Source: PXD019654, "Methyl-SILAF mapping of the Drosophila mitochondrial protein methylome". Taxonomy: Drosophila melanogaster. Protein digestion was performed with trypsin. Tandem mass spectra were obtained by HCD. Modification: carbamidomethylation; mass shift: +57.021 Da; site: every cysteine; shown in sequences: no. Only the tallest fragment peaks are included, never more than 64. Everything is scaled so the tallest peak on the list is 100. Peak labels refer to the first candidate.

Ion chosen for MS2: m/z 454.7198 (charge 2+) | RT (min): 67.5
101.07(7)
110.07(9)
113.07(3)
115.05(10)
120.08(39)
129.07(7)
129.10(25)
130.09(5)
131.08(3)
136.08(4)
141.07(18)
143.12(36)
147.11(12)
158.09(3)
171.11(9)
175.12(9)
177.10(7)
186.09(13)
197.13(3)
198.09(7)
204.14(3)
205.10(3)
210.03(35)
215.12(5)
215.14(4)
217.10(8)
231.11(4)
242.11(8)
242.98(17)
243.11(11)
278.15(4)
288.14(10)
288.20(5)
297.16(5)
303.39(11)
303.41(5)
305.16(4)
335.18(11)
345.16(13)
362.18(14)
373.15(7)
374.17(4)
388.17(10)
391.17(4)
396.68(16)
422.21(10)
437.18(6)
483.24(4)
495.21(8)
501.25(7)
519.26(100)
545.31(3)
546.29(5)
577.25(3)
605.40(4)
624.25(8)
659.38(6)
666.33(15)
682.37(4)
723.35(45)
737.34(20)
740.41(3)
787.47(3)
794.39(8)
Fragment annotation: 147.11 [y1+], 278.15 [y2+], 335.18 [y3+], 422.21 [y4+], 519.26 [y5+], 666.33 [y6+], 723.35 [y7+], 362.18 [y7++], 794.39 [y8+], 115.05 [b2+], 186.09 [b3+], 243.11 [b4+], 129.10 [y1-H2O+], 130.09 [y1-NH3+], 501.25 [y5-H2O+], 158.09 [a3+], 215.12 [a4+], 101.07 [internal GA-CO], 129.07 [internal GA], 177.10 [internal GF-CO], 205.10 [internal GF], 242.11 [internal PSG], 373.15 [internal PSGM], 120.08 [imm. F]
Best match: GGAGFPSGMK (99%)
Mods: none
Calculated mass: 907.4222 Da
Error: +3.1 ppm
Intensity explained: 53%
Backbone bonds with an ion: 8 of 9
Protein match: NADH dehydrogenase [ubiquinone] flavoprotein 1, mitochondrial (ND-51, Q9VMI3)
Measured neutral mass: 907.425 Da
Residues whose order the peaks leave open: none